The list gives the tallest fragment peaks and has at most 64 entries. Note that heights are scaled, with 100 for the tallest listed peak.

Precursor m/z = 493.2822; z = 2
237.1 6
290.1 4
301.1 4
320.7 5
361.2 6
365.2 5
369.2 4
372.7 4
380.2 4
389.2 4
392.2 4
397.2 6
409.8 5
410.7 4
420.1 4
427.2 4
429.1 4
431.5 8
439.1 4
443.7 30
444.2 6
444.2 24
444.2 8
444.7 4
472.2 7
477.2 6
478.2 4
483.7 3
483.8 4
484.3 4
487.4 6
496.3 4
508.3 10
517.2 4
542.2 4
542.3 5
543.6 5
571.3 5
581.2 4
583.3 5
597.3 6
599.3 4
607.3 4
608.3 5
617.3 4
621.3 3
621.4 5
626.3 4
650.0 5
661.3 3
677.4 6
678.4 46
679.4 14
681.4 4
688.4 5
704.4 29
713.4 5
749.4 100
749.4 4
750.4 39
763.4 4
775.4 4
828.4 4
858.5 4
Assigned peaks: 749.4 [y7], 678.4 [y6], 443.7 [y8++], 679.4 [y6 iso1], 508.3 [y4], 361.2 [y3], 237.1 [b2], 621.4 [y5], 365.2 [b4], 290.1 [b3-H2O], 607.3 [b6-H2O], 661.3 [y6-NH3]
Peptide candidates:
* VHAGIFVSR (confidence 0.99)
PTMs: none; Chemical formula: C45H72N14O11; Monoisotopic mass: 984.5505 Da; Error: -0.7 ppm; Matched intensity: 42%; Measured neutral mass: 984.550 Da

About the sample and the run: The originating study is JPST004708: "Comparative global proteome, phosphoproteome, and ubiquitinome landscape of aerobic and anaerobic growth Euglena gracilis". Material from Euglena gracilis was analysed. Conditions of this sample: strain: NIES-48; material: cells; treatment: aerobic; medium: nitrogen-free modified Cramer-Myers medium pH 3.5; extract: K-epsilon-GG ubiquitin remnant peptide enrichment; method: timsTOF HT, 60 min gradient, DDA. Protease used: trypsin. Fragments were measured at unit resolution, so match them within 0.5 m/z.